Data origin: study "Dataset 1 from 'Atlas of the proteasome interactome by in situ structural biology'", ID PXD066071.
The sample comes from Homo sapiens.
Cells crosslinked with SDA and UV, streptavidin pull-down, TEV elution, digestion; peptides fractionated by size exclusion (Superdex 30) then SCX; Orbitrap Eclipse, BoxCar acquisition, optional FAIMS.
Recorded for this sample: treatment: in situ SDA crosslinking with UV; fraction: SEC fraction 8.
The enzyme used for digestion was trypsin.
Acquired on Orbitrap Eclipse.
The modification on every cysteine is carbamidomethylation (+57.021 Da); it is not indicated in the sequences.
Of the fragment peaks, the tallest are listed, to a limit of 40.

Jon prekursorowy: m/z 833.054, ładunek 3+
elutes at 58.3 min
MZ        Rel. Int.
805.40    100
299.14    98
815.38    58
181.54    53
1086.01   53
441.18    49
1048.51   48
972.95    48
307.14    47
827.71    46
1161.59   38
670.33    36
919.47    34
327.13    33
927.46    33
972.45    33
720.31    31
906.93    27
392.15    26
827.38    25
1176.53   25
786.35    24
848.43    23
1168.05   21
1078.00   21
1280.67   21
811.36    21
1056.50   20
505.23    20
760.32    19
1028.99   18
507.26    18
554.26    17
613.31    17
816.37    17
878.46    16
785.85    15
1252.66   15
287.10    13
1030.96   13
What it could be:
* YYNLMIQLDQHEGSYLSICK with a sodium ion in place of a proton (+21.982 Da); the site is not settled	90%
Protein match: 26S proteasome non-ATPase regulatory subunit 12 (PSMD12, O00232) | Protein positions: 226-245 | Taxon: Homo sapiens
Peak labels: y2 = 307.14 | y4 = 507.26 | y8 = 927.46 | y9 = 1056.50 | y13 2+ = 786.35 | y15 2+ = 906.93 | y16 2+ = 972.45 | y17 2+ = 1028.99 | y18 2+ = 1086.01 | b2 = 327.13 | b3 = 441.18 | b4 = 554.26 | b9 = 1176.53 | b12 2+ = 785.85 | b17-NH3 2+ = 1030.96 | a2 = 299.14 | precursor-NH3 3+ = 827.38 | precursor-NH3 3+ iso1 = 827.71 | y16 2+ iso1 = 972.95